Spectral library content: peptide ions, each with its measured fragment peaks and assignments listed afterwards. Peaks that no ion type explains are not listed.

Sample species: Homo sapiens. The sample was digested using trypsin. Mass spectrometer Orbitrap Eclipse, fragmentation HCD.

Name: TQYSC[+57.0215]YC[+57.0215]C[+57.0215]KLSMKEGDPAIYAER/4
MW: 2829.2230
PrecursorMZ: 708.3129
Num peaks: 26
133.04 6 immonium C(cam)
136.08 15 immonium Y
169.10 6 internal-PA
175.12 5 y1
212.10 8 b2-H2O
230.11 62 b2
248.07 6 internal-SC[+57.0215]
375.20 11 y3
393.17 8 b3
410.22 16 y7^2
538.26 43 y4
624.81 7 y11^2
651.35 24 y5
722.38 10 y6
733.85 8 y13^2
784.35 7 y19^3
784.68 15 y19^3 isotope
813.36 28 y20^3
819.44 100 y7
867.72 42 y21^3
934.46 10 y8
991.49 28 y9
1014.48 9 y17^2
1014.98 13 y17^2 isotope
1096.00 13 y18^2
1120.53 15 y10
Match probability: 99%

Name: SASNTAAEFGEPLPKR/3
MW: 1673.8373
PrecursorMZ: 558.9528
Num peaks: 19
120.08 18 immonium F
131.08 58 a2
159.08 37 b2
175.12 47 y1
305.71 24 y5^2
400.27 39 y3
472.27 20 y8^2
572.31 21 y10^2
607.83 18 y11^2
608.33 19 y11^2 isotope
610.40 100 y5
658.35 17 y12^2
706.87 10 y13-NH3^2
739.45 12 y6
758.89 29 y14^2
796.47 38 y7
943.53 36 y8
1072.58 22 y9
1143.62 20 y10
Match probability: 99%

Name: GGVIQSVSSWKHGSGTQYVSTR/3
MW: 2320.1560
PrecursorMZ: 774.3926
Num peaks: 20
110.07 6 immonium H
214.12 62 b3
242.15 13 internal-IQ
299.21 22 a4
327.20 21 b4
363.20 8 y3
596.79 25 y11^2
625.33 11 y5
797.40 20 y14^2
840.91 53 y15^2
890.45 32 y16^2
911.45 14 y8
924.94 11 y17-H2O^2
933.96 100 y17^2
988.98 18 y18-H2O^2
989.48 53 y18-NH3^2
997.99 64 y18^2
1054.53 25 y19^2
1055.52 63 y10
1192.58 49 y11
Match probability: 99%

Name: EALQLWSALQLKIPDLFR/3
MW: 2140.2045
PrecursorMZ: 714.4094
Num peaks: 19
173.09 13 a2
175.12 13 y1
201.09 51 b2
242.15 55 internal-LQ
296.16 17 b3-H2O
313.19 23 internal-ALQ
424.22 24 b4-H2O
435.27 22 y3
647.35 100 y5
700.92 51 y12^2
760.44 35 y6
793.96 88 y13^2
850.50 72 y14^2
851.00 95 y14^2 isotope
888.53 49 y7
914.52 23 y15^2
915.03 33 y15^2 isotope
1001.61 51 y8
1129.69 27 y9
Match probability: 99%

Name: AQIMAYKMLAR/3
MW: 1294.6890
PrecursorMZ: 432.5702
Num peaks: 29
136.07 24 immonium Y
175.09 8 internal-MA-CO
175.12 22 y1
183.08 33 b2-NH3
200.10 55 b2
203.08 13 internal-MA
214.15 12 internal-QI-CO
217.14 48 internal-IM-CO
242.15 4 internal-QI
245.13 27 internal-IM
246.16 12 y2
292.17 17 internal-YK
309.69 14 y5^2
313.19 6 b3
316.17 15 internal-IMA
359.24 25 y3
391.22 19 y6^2
426.22 4 b4-H2O
426.74 29 y7^2
473.25 4 y4-NH3
490.28 96 y4
492.26 46 y8^2
548.81 20 y9^2
604.32 31 y10-NH3^2
618.37 73 y5
764.41 7 y6-NH3
781.44 58 y6
852.48 100 y7
983.52 42 y8
Match probability: 99%

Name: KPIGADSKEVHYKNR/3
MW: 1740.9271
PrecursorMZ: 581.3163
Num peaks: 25
110.07 4 immonium H
175.12 18 y1
209.13 6 y3^2
226.15 8 b2
289.16 6 y2
321.23 18 b3-H2O
339.24 9 b3
359.19 22 y5^2
408.73 16 y6^2
417.26 18 y3
454.23 8 internal-PIGAD
538.62 51 y14^3
564.32 7 b6-H2O
571.81 15 y9-H2O^2
572.31 25 y9-NH3^2
572.80 24 b11-H2O^2
575.31 22 parent-H2O^3
575.64 71 parent-NH3^3
702.35 88 y12^2
717.38 26 y5
758.90 51 y13^2
798.40 15 y14-H2O^2
807.42 100 y14^2
816.45 14 y6
945.48 10 y7
Match probability: 99%